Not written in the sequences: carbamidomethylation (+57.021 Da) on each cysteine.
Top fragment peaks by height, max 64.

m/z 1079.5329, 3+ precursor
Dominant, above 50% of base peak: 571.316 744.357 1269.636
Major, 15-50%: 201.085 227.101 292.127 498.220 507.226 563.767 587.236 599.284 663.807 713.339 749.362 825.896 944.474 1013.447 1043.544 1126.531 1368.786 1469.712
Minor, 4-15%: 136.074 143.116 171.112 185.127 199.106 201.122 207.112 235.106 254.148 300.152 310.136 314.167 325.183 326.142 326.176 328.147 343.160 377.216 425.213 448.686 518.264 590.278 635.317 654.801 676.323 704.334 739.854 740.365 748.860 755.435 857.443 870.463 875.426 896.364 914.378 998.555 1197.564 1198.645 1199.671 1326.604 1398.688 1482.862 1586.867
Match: ERGEDPETVLAEVAATVAEPEVSLPEQSGAR (firm)
Modified residues: none | Formula: C136H222N38O53 | Bond coverage: 16 of 30 | Organism: Streptomyces coelicolor
Fragment matches: 518.264 = y5, 744.357 = y7, 857.443 = y8, 944.474 = y9, 1043.544 = y10, 1269.636 = y12, 635.317 = y12^2+, 1398.688 = y13, 1469.712 = y14, 587.236 = b5, 914.378 = b8, 1013.447 = b9, 507.226 = b9^2+, 1126.531 = b10, 563.767 = b10^2+, 1197.564 = b11, 599.284 = b11^2+, 1326.604 = b12, 663.807 = b12^2+, 713.339 = b13^2+, 748.860 = b14^2+, 326.142 = b3-NH3, 896.364 = b8-H2O, 448.686 = b8-H2O^2+, 498.220 = b9-H2O^2+, 590.278 = b11-H2O^2+, 654.801 = b12-H2O^2+, 704.334 = b13-H2O^2+, 739.854 = b14-H2O^2+, 825.896 = b16-H2O^2+, 875.426 = b17-H2O^2+, 143.116 = internal VA-CO, 171.112 = internal VA, 185.127 = internal LA, 199.106 = internal PE-CO, 201.085 = internal AE, 201.122 = internal TV, 227.101 = internal PE, 300.152 = internal AEV, 310.136 = internal PET-H2O, 314.167 = internal LAE, 328.147 = internal PET, 749.362 = b14^2+ 13C
Probable co-eluting peptide: YAGIGDVIVATVKDAIPGGNVK/2 at m/z 1079.10, with 235.106 = b2, 292.127 = b3, 571.316 = y6, 676.323 = b7, 755.435 = y8, 870.463 = y9, 998.555 = y10, 1586.867 = b16

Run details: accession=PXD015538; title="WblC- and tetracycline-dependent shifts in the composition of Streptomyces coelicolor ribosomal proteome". Sample origin: Streptomyces coelicolor A3(2). Recorded for this sample: strain: A3(2); material: 70S ribosome fraction; genotype: wblC deletion mutant; treatment: tetracycline; dose: 0.25 µg/ml; time: 2 h. Digestion: trypsin. Data were collected with HCD fragmentation on Q Exactive.